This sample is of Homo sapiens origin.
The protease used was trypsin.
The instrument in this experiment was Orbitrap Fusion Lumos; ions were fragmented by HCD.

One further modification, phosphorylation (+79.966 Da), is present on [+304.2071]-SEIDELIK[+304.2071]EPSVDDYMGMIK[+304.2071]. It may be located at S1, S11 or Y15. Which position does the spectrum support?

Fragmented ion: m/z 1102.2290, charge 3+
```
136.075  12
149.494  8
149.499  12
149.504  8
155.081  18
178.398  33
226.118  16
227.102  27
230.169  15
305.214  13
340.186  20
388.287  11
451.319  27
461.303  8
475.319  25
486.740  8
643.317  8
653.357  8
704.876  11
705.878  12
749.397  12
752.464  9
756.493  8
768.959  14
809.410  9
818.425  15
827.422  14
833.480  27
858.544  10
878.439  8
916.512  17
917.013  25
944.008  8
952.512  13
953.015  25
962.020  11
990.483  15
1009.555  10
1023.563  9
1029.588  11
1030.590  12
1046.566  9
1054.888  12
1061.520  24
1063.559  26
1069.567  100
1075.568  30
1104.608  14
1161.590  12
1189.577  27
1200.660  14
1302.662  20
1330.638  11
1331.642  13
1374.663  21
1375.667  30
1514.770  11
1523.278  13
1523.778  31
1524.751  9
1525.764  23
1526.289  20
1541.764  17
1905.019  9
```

The position is S11, as in [+304.2071]-SEIDELIK[+304.2071]EPS[+79.9663]VDDYMGMIK[+304.2071]. When tested against y6 at 1046.566 and y7 at 1161.590, the placement at S11 holds and the placement at Y15 does not. Take b8++ at 768.959, b9++ at 833.480 and b7 at 1104.608: this evidence fits S11 and not S1.

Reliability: 90%
Peak assignments:
| m/z | ion |
|---|---|
| 451.319 | y1 |
| 752.464 | y4 |
| 1046.566 | y6 |
| 1161.590 | y7 |
| 749.397 | b4 |
| 878.439 | b5 |
| 1104.608 | b7 |
| 768.959 | b8++ |
| 833.480 | b9++ |
| 1541.764 | y11-H3PO4 |
| 916.512 | b11-H3PO4++ |
| 1023.563 | b13-H3PO4++ |
| 1069.567 | parent-H3PO4+++ |
| 136.075 | Y immonium |
| 305.214 | cleaved tag |
| 917.013 | b11-H3PO4++ isotope |